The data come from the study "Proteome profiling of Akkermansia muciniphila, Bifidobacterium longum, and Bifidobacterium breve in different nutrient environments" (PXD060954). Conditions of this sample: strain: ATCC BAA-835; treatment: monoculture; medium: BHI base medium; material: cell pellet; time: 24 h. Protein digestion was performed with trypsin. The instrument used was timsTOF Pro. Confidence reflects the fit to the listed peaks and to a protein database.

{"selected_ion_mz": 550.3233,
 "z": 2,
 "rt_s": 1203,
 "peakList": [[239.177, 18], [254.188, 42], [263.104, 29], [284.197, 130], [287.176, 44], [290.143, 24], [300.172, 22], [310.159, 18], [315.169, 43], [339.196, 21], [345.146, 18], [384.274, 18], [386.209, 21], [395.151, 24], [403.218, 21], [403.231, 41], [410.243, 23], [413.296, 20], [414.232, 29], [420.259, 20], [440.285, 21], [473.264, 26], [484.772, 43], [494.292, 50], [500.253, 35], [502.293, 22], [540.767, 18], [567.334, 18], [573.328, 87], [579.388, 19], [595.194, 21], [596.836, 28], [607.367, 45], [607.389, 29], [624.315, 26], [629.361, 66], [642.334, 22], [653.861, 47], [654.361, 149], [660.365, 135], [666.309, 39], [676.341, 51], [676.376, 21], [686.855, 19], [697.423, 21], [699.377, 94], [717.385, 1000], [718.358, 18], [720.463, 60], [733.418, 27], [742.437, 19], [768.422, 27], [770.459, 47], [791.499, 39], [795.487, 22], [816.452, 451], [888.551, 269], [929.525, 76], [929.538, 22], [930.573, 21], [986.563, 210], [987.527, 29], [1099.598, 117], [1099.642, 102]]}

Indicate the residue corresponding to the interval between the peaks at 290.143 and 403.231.
A gap of 113.088 fits leucine or isoleucine (L/I), residue mass 113.084.

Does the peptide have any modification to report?
None.

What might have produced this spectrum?
IGLVGSGLLDR
Estimated confidence: firm, 99%

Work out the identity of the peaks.
- b3, 284.20
- y5++, 287.18
- y2, 290.14
- y3-NH3, 386.21
- y3, 403.23
- b5, 440.29
- y10-H2O++, 484.77
- y5, 573.33
- y6, 660.37
- b8, 697.42
- y7-H2O, 699.38
- y7, 717.39
- y8, 816.45
- y9, 929.54
- y10, 986.56
- precursor, 1099.64

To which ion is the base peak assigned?
The ion y7 gives the peak at m/z 717.385; it corresponds to the last 7 residues (GSGLLDR), charge 1+.

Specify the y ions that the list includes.
y2, y3, y5, y6, y7, y8, y9 and y10.

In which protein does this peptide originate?
N-acetylglucosamine-6-phosphate deacetylase (Amuc_0948, B2UQP5), residues 228 to 238.